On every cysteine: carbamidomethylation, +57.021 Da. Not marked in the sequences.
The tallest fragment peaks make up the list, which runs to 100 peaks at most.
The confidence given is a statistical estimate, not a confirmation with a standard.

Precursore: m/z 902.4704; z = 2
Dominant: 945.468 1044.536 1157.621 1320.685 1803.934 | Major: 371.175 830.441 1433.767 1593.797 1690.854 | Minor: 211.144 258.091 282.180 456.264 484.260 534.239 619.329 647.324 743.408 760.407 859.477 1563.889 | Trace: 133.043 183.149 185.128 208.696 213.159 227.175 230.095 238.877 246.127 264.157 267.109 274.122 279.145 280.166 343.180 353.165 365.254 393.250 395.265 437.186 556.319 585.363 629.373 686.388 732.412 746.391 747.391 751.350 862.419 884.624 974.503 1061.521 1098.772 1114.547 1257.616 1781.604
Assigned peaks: 185.128: y1 +R[+10.0083] | 282.180: y2 +P | 395.265: y3 +L | 686.388: y6 +GAY | 743.408: y7 +G | 830.441: y8 +S | 945.468: y9 +D | 1044.536: y10 +V | 1157.621: y11 +L | 1320.685: y12 +Y | 1433.767: y13 +I | 1593.797: y14 +C | 1690.854: y15 +P | 211.144: b2 +LP | 371.175: b3 +C | 484.260: b4 +I | 647.324: b5 +Y | 760.407: b6 +L | 859.477: b7 +V | 974.503: b8 +D | 353.165: b3-H2O | 183.149: a2 | 343.180: a3 | 456.264: a4 | 619.329: a5 | 732.412: a6 | 1803.934: prec | 213.159: int LV | 230.095: int PC-CO | 246.127: int CI-CO | 258.091: int PC | 274.122: int CI | 437.186: int CIY | 534.239: int PCIY | 746.391: int PCIYLV | 133.043: imm(C(cam))
Top hit: LPCIYLVDSGGAYLPR[+10.0083]
Confidence: high
Other candidates: n/a
Chemical formula: C76[13C]6H128N16[15N]4O23S
Precursor error: -0.1 ppm
Protein match: Methylcrotonoyl-CoA carboxylase beta chain, mitochondrial (MCCC2, Q9HCC0)
Stretches of unproven order: G11-Y13

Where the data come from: Species: Homo sapiens. Conditions of this sample: strain: Jurkat T cells with heavy-labelled Raji B cells; material: PD-1-OST affinity-purified complexes from cell lysate; extract: Strep-Tactin affinity purification. Proteins were digested with trypsin. Instrument | Orbitrap Fusion Lumos. Multiply charged fragments may be listed at their singly charged m/z, since the data were charge-deconvoluted.